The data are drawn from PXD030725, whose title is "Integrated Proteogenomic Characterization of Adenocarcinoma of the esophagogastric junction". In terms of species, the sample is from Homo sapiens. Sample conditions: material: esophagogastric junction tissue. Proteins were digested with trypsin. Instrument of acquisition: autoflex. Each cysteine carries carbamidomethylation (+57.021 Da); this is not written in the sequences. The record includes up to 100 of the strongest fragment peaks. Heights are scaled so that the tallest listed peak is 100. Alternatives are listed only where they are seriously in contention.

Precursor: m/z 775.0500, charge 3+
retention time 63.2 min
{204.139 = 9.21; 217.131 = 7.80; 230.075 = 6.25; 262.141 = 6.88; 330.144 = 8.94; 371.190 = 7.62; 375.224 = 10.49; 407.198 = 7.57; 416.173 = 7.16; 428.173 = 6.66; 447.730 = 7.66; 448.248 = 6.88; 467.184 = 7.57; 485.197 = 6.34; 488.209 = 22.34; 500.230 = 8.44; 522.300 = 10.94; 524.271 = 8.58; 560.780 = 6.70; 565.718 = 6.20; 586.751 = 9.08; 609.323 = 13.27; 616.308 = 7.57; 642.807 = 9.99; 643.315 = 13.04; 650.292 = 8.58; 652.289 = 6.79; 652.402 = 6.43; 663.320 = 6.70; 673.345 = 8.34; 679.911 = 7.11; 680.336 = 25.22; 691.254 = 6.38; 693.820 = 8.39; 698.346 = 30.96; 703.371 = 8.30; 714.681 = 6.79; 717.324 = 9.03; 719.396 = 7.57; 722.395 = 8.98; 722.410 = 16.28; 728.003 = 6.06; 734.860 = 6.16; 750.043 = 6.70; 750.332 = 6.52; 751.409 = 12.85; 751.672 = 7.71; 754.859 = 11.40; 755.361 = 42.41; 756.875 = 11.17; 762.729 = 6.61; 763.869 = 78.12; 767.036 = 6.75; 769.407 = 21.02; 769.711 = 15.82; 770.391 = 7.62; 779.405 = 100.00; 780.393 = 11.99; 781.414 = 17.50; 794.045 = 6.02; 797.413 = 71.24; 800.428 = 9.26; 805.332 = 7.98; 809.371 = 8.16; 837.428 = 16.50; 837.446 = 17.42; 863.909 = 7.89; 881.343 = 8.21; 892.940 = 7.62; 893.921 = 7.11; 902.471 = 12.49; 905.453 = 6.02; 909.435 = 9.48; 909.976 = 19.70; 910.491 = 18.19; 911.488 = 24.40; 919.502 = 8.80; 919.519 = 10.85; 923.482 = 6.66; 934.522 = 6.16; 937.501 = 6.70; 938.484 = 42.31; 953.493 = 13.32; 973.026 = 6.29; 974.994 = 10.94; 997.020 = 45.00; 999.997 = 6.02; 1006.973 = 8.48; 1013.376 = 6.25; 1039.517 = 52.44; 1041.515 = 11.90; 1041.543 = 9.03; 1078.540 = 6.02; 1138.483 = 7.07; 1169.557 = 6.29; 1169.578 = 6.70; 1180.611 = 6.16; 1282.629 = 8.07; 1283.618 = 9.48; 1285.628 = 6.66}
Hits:
  VHVTSSSVPFNETTDLSFLDK - confident
Modified residues: none
Formula: C103H159N25O36
Monoisotopic mass: 2322.1380 Da
Matched intensity: 44%
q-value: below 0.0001
Protein's organism: Homo sapiens
Cleavage: one end was not made by the enzyme
Labelled peaks: y2 = 262.141, int SSVP = 371.190, y3 = 375.224, b9++ = 447.730, y4 = 522.300, y5 = 609.323, b12++ = 642.807, y18+++ = 663.320, b7-H2O = 680.336, b7 = 698.346, y6 = 722.410, b14-H2O++ = 734.860, y13-H2O++ = 754.859, y13-NH3++ = 755.361, y13++ = 763.869, b8-H2O = 779.405, b8 = 797.413, y7 = 837.428, y8 = 938.484, y9 = 1039.517, b10 = 1041.543, y11 = 1282.629